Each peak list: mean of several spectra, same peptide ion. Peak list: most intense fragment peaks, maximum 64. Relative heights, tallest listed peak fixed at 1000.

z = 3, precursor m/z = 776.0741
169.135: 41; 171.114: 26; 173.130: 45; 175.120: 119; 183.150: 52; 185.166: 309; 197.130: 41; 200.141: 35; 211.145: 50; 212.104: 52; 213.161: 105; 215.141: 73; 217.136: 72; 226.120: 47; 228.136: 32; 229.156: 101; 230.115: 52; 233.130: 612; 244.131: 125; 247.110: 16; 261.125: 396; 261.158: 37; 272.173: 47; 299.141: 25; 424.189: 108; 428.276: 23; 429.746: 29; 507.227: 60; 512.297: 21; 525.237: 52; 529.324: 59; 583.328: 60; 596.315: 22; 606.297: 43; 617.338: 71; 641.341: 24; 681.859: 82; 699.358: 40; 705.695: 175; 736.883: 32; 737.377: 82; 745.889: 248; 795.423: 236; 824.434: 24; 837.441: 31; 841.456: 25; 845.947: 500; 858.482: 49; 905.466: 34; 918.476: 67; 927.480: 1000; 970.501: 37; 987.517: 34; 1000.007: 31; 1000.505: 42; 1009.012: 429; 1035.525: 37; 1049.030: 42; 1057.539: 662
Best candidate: LVPYYTVQEFVESLETPRR - 0.99
Formula: C107H164N26O32
Residues the ladder does not order: L1-V2, F10-E12, S13-E15, P17-R18
Ion assignments:
y15++	927.480
y17++	1057.539
internal-PY-CO	233.130
y14++	845.947
y16++	1009.012
internal-PY	261.125
a2+	185.166
y12++	745.889
y13++	795.423
y1+	175.120
internal-PYY	424.189
b2+	213.161
y11++	681.859
y10++	617.338
y15-H2O++	918.476
y4+	529.324
internal-PYYT	525.237
y7+	858.482
y17-NH3++	1049.030
y16-NH3++	1000.505
internal-VP-CO	169.135
internal-VP	197.130
y8-NH3+	970.501
internal-VQ-CO	200.141
y12-H2O++	736.883
internal-VQ	228.136
y16-H2O++	1000.007
y14-NH3++	837.441
y7++	429.746
y7-NH3+	841.456
y5-NH3+	641.341
y3+	428.276
y4-NH3+	512.297

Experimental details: The biological source of the sample is Escherichia coli. Peptide fragmentation: HCD.